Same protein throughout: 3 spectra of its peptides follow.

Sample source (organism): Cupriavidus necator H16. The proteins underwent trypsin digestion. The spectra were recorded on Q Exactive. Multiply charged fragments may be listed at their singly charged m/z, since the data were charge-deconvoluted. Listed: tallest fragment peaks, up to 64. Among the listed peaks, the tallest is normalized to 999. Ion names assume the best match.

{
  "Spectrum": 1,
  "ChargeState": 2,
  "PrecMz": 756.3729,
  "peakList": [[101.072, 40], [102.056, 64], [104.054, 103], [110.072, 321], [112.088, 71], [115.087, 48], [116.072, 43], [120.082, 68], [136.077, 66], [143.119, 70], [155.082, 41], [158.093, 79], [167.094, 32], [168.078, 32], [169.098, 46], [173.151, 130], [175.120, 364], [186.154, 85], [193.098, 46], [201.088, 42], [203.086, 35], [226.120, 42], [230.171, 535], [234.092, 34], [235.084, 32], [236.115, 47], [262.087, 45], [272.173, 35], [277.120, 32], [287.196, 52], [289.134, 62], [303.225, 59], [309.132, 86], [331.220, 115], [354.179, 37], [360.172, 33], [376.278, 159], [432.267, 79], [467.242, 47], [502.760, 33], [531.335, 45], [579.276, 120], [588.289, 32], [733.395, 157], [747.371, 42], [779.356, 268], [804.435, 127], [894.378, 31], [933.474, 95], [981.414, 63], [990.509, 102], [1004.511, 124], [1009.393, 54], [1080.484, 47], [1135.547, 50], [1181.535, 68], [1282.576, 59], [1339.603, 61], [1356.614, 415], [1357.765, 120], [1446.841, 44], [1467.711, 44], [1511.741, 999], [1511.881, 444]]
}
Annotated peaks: {"immonium E": 102.056, "immonium M": 104.054, "immonium R-NH3": 112.088, "y1-NH3": 158.093, "y1": 175.120, "cleaved tag": 230.171, "y2-NH3": 289.134, "a1": 303.225, "b1": 331.220, "y3-NH3": 360.172, "b2": 432.267, "b3": 531.335, "y5": 579.276, "b5": 733.395, "prec-H2O++": 747.371, "y7": 779.356, "b6": 804.435, "y8": 894.378, "b7": 933.474, "y9": 981.414, "b8": 1004.511, "y10": 1080.484, "b9": 1135.547, "y11": 1181.535, "prec": 1511.741}
Possible identities:
  (+229.16)-TTVSDAEAMAMR (99%)

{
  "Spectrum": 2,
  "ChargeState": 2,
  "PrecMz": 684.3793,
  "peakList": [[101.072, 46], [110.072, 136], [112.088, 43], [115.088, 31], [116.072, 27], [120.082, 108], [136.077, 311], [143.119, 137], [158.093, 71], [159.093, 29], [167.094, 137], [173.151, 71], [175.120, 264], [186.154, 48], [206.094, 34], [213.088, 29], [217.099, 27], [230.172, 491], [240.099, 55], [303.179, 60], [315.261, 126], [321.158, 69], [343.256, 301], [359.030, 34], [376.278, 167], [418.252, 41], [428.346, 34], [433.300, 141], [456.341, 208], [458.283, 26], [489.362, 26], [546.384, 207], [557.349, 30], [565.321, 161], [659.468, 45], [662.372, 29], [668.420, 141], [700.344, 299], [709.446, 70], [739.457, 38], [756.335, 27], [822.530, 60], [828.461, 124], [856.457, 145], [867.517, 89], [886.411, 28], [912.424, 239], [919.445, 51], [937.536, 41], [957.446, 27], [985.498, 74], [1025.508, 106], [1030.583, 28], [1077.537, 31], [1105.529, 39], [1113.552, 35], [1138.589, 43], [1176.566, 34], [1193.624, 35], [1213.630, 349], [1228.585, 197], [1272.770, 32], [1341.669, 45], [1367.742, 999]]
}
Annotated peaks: {"immonium R-NH3": 112.088, "immonium Y": 136.077, "y1-NH3": 158.093, "y1": 175.120, "cleaved tag": 230.172, "a1": 315.261, "y2-NH3": 321.158, "b1": 343.256, "a2": 428.346, "b2": 456.341, "b4": 668.420, "y6": 700.344, "b5": 739.457, "b7": 867.517, "y8": 912.424, "y9": 1025.508, "b8": 1030.583}
Possible identities:
  (+229.16)-LLPDAAGYYR (99%)

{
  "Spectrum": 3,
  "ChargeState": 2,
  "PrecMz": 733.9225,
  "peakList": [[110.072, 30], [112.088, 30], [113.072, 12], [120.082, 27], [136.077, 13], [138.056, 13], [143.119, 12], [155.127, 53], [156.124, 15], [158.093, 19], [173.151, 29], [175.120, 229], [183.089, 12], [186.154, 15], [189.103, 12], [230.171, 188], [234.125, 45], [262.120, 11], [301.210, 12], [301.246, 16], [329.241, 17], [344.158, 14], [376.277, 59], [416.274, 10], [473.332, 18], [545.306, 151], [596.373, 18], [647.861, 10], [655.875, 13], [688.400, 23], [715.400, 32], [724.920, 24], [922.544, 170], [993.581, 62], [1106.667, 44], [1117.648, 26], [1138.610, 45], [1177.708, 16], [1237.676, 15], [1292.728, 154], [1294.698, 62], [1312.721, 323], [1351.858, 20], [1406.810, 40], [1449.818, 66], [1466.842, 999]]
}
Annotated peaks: {"immonium R-NH3": 112.088, "immonium Y": 136.077, "y1-NH3": 158.093, "y1": 175.120, "cleaved tag": 230.171, "y3-NH3": 344.158, "y5": 545.306, "prec-H2O++": 724.920, "b4": 922.544, "b5": 993.581, "b6": 1106.667, "b7": 1177.708, "b8": 1292.728, "prec": 1466.842}
Possible identities:
  (+229.16)-YK(+229.16)GDAIADR (99%)

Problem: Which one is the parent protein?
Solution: Lytic transglycosylase domain-containing protein (H16_A0250, Q0KF19).

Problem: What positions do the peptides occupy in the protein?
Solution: YKGDAIADR (115-123), LLPDAAGYYR (285-294), TTVSDAEAMAMR (393-404).

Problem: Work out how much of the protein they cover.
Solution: Out of 650 residues, 31; that is 5%.